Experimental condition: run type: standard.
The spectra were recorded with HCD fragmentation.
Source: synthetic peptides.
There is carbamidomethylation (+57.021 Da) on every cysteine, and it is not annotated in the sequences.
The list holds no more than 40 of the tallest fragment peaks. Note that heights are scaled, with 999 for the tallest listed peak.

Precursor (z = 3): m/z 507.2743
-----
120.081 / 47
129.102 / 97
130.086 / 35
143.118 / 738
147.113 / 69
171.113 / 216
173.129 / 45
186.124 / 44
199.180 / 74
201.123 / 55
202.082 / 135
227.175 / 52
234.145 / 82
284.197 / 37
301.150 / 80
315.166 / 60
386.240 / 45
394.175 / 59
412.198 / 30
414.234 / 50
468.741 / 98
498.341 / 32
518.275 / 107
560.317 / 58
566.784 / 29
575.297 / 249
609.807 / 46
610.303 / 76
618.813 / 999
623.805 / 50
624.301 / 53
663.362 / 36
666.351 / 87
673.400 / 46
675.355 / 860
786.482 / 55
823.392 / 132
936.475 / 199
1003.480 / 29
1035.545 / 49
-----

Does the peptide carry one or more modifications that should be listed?
No, there is none to report.

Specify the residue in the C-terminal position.
Lysine [K].

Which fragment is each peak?
m/z 618.81: y(10)^2
m/z 675.36: y(11)^2
m/z 143.12: a(2)
m/z 575.30: y(9)^2
m/z 171.11: b(2)
m/z 936.48: y(7)
m/z 202.08: int SN
m/z 823.39: y(6)
m/z 518.28: y(8)^2
m/z 468.74: y(7)^2
m/z 129.10: y(1)-H2O
m/z 666.35: y(11)-H2O^2
m/z 234.15: y(2)
m/z 301.15: int SNV
m/z 610.30: y(10)-NH3^2
m/z 199.18: int LL-CO
m/z 147.11: y(1)
m/z 315.17: int LSN
m/z 394.18: y(3)
m/z 201.12: int LS
m/z 227.18: int LL
m/z 414.23: int LSNV
m/z 1035.55: y(8)
m/z 609.81: y(10)-H2O^2
m/z 173.13: int LS-CO
m/z 284.20: b(3)
m/z 663.36: y(5)
m/z 130.09: y(1)-NH3
m/z 412.20: y(6)^2
m/z 566.78: y(9)-NH3^2

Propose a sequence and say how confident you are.
GLLSNVLCRLCSK
Confidence: 99%
Alternative assignments: -

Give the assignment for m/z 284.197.
The ion at m/z 284.197 is b(3), corresponding to the first 3 residues (GLL), charge 1+.